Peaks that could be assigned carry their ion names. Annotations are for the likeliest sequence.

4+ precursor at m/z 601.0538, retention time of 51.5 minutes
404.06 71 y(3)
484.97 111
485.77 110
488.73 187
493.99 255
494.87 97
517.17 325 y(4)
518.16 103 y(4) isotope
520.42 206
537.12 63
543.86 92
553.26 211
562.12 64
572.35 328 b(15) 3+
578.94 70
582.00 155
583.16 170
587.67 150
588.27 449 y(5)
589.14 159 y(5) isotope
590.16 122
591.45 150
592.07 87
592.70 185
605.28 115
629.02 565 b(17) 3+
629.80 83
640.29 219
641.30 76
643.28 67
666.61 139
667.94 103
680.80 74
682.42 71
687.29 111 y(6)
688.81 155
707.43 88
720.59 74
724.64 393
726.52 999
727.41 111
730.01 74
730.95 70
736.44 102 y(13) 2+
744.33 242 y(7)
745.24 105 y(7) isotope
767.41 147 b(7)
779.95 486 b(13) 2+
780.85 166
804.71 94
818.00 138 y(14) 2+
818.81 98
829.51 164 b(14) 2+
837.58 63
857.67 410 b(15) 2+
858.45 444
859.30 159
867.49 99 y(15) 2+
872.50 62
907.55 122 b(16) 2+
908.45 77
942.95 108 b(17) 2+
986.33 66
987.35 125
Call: HIDCAQVYQNEKEVGVALQEK 90%
Modifications: none
Chemical formula: C103H165N29O35S
Share of listed intensity explained: 39%
Cleavages seen: 9 of 20
Observed mass: 2400.186 Da

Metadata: Digestion enzyme: trypsin. The data were collected using CID fragmentation. Fragment masses are of low resolution, good to about 0.5 m/z.